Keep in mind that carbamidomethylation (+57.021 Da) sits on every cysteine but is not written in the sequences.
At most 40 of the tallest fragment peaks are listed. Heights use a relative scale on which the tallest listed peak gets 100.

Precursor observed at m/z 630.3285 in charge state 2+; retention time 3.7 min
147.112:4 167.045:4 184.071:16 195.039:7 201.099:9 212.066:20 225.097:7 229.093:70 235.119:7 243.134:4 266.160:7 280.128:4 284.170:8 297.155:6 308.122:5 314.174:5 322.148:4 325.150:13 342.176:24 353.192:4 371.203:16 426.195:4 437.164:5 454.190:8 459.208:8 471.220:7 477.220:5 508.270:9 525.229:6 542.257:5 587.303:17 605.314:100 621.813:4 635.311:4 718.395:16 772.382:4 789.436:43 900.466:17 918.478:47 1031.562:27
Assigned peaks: 147.112 y1 +K; 284.170 y2 +H; 371.203 y3 +S; 605.314 y5 +PH; 718.395 y6 +L; 789.436 y7 +A; 918.478 y8 +E; 1031.562 y9 +L; 229.093 b2 +NN; 342.176 b3 +L; 471.220 b4 +E; 542.257 b5 +A; 266.160 y2-H2O; 353.192 y3-H2O; 587.303 y5-H2O; 900.466 y8-H2O; 212.066 b2-NH3; 325.150 b3-NH3; 454.190 b4-NH3; 525.229 b5-NH3; 201.099 a2; 621.813 parent-NH3^2; 225.097 internal-HS; 235.119 internal-PH; 243.134 internal-LE; 322.148 internal-PHS; 459.208 internal-PHSH
Assignment: NNLEALPHSHK - secure, 99%
Modified residues: none
Formula: C54H86N18O17
Theoretical neutral mass: 1258.6418 Da
Intensity explained: 86%
Backbone bonds with an ion: 8 of 10
Order not fixed by the main ion series: P7-H8

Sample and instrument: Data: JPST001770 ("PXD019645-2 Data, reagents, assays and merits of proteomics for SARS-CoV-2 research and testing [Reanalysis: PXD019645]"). enzyme=trypsin. MS/MS acquired on Orbitrap Fusion Lumos.